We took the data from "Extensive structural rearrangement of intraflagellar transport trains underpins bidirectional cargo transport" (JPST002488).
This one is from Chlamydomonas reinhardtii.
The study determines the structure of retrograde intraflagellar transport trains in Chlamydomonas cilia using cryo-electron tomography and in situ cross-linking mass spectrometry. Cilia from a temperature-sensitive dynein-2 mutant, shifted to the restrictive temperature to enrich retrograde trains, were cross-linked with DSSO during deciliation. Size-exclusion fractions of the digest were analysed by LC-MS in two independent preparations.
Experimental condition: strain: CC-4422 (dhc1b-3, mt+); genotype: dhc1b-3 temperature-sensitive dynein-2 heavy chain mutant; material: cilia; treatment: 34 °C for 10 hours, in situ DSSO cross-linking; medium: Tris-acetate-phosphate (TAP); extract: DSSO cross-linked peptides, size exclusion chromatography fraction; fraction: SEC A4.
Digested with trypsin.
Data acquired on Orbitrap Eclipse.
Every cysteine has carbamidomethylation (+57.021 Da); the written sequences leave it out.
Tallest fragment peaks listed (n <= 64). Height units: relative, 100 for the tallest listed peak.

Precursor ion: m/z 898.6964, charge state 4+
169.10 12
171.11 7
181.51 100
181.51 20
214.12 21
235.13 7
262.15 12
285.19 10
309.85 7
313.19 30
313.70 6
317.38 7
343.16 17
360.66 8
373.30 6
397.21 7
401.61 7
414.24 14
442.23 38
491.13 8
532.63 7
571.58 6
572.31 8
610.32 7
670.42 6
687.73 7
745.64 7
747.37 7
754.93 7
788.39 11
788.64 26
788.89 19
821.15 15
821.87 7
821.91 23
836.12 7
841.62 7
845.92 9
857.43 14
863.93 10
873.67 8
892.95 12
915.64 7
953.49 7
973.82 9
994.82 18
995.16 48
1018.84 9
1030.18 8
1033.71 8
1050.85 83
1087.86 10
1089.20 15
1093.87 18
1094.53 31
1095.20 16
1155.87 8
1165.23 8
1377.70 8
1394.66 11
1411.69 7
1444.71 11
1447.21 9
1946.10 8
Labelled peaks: 214.12 is b3, 262.15 is y2, 285.19 is a4, 313.19 is b4, 343.16 is int(VGGE), 397.21 is int(AVEP), 414.24 is a5, 442.23 is b5, 610.32 is b7, 821.91 is y15^2+, 857.43 is y16^2+, 892.95 is y17^2+, 994.82 is y30^3+, 995.16 is y30^3+ iso1, 1050.85 is y32^3+, 1093.87 is y33^3+
Putative peptide: AAAVEPAPVGGEVDEVASSAAAPLTKPHM[+15.9949]SGLTSDSR
Chance of being right: 0.60